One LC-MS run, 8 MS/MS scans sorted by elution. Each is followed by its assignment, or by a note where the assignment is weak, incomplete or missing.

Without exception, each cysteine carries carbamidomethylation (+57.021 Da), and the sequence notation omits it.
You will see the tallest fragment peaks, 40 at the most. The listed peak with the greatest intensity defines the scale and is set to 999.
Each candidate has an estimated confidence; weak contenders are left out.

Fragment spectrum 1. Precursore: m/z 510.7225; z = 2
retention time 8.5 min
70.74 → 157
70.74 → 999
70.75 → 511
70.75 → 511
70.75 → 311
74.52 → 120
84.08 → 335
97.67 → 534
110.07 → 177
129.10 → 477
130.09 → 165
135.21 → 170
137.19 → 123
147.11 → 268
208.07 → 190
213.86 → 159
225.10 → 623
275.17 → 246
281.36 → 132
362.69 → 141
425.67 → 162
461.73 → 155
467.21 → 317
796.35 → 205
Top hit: SHGDSFDGAK
Assignment confidence: 0.90
Bond coverage: 4 of 9; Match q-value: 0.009; Order not fixed by the main ion series: G3-D7, G8-A9
Peaks accounted for: b2 at 225.10 | y1-18 at 129.10 | K-17 immonium at 84.08 | y9(2+) at 467.21 | y1 at 147.11 | y3 at 275.17 | y8 at 796.35 | H immonium at 110.07 | y1-17 at 130.09

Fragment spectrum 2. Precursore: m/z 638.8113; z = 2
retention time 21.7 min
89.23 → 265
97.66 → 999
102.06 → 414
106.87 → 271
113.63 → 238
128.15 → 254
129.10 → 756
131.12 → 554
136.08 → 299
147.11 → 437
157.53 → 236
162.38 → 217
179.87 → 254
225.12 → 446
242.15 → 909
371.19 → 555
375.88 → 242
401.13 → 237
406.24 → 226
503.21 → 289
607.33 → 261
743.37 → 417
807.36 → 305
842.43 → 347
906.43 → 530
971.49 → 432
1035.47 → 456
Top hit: unassigned

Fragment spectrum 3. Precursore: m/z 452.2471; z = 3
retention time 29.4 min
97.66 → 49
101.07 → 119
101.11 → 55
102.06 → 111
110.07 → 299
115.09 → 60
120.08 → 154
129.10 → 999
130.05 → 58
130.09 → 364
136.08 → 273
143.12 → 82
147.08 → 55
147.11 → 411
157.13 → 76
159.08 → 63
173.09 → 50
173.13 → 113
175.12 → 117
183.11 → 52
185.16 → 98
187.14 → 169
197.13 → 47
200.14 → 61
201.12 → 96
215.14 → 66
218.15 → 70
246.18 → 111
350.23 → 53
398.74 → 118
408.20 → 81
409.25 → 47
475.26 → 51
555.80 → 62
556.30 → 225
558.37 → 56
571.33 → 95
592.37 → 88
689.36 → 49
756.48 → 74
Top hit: HGNVM[Oxidation]EVGRIVK
Assignment confidence: 0.60
Peaks accounted for: y1-18 at 129.10 | y1 at 147.11 | y1-17 at 130.09 | H immonium at 110.07 | E immonium at 102.06 | y2 at 246.18 | b4 at 408.20 | K immonium at 101.11

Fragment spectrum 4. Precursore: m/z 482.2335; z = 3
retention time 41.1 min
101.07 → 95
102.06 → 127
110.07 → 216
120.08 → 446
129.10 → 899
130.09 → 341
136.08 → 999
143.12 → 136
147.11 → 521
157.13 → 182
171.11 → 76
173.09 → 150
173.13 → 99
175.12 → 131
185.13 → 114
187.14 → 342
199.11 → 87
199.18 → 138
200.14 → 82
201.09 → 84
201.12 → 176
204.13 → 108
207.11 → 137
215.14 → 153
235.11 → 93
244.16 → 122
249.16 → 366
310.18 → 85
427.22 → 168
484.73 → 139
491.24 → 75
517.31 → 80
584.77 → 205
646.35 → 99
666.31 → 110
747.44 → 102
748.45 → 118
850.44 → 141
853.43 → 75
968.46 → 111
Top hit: LYAEDGRVACYK
Assignment confidence: 0.90
Bond coverage: 6 of 11; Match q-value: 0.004; Order not fixed by the main ion series: A3-E4, G6-C10
Peaks accounted for: Y immonium at 136.08 | y1-18 at 129.10 | y1 at 147.11 | a2 at 249.16 | y1-17 at 130.09 | y10(2+) at 584.77 | y7(2+) at 427.22 | y8(2+) at 484.73 | E immonium at 102.06 | y8 at 968.46 | y11(2+) at 666.31 | y2 at 310.18 | y7 at 853.43

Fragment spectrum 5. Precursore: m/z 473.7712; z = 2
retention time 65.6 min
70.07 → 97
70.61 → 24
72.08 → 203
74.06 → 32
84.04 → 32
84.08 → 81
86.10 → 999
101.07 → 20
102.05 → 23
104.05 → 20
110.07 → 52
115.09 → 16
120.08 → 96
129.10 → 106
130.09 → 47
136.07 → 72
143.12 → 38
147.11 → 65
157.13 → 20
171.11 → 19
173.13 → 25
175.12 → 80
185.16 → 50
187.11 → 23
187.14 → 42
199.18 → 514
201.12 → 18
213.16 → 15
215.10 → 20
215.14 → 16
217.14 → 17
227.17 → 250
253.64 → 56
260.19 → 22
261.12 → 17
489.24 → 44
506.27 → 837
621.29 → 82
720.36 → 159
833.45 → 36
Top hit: LLVDPYAR
Assignment confidence: 0.85
Bond coverage: 5 of 7; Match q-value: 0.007; Order not fixed by the main ion series: P5-A7
Peaks accounted for: L/I immonium at 86.10 | y4 at 506.27 | a2 at 199.18 | b2 at 227.17 | V immonium at 72.08 | y6 at 720.36 | P immonium at 70.07 | y5 at 621.29 | y1 at 175.12 | Y immonium at 136.07 | y4(2+) at 253.64 | internal LV-28 at 185.16 | y4-17 at 489.24 | y7 at 833.45 | internal VD-28 at 187.11 | internal VD at 215.10 | internal PY at 261.12 | internal LV at 213.16

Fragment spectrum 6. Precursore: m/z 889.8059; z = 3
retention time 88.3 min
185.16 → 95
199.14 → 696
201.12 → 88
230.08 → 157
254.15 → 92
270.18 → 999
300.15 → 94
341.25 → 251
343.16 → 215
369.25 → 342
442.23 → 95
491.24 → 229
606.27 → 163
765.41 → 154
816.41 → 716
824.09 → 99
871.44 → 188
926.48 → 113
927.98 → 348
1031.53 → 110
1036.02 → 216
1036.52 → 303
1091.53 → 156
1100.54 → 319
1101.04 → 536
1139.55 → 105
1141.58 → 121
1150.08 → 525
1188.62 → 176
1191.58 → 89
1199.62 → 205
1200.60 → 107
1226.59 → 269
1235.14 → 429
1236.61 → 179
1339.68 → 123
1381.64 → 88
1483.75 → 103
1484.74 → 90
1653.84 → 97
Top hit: VVAVVETELPDRNAPFKPVDEQSK
Assignment confidence: 0.90
Bond coverage: 7 of 23; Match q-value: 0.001; Order not fixed by the main ion series: T7-V19, E21-K24
Peaks accounted for: b3 at 270.18 | b2 at 199.14 | y19(2+) isotope at 1101.04 | y20(2+) at 1150.08 | y22(2+) at 1235.14 | b4 at 369.25 | y19(2+) at 1100.54 | y18(2+) isotope at 1036.52 | a4 at 341.25 | y4 at 491.24 | y18(2+) at 1036.02 | y21(2+) at 1199.62 | y5 at 606.27 | y19-18(2+) at 1091.53

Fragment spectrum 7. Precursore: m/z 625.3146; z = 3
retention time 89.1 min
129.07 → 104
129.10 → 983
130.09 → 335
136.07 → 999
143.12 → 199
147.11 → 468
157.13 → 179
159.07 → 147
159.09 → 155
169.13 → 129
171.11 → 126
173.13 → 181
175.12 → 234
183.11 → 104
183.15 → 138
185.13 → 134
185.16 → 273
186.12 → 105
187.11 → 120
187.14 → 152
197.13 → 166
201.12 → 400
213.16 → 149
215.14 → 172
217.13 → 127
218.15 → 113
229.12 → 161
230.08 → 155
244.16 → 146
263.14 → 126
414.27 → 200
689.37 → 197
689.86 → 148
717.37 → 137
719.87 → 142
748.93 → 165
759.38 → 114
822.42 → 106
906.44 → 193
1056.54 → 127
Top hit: no reliable match

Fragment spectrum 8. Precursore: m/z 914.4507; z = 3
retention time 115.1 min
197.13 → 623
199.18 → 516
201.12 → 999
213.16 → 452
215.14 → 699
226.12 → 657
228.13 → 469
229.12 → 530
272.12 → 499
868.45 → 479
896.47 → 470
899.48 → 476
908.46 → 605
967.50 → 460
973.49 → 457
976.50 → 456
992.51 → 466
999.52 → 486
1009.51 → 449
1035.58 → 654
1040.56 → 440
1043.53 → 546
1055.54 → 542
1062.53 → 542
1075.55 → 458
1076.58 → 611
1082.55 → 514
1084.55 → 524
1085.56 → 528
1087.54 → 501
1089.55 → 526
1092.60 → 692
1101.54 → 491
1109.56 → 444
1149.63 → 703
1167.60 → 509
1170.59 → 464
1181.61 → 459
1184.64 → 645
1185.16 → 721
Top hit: no confident match

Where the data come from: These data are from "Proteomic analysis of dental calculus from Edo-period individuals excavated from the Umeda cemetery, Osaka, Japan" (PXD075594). Recorded for this sample: organism: Homo sapiens; material: dental calculus (archaeological). The digest was prepared with trypsin. Fragmentation was carried out by HCD, with Q Exactive Plus as the instrument.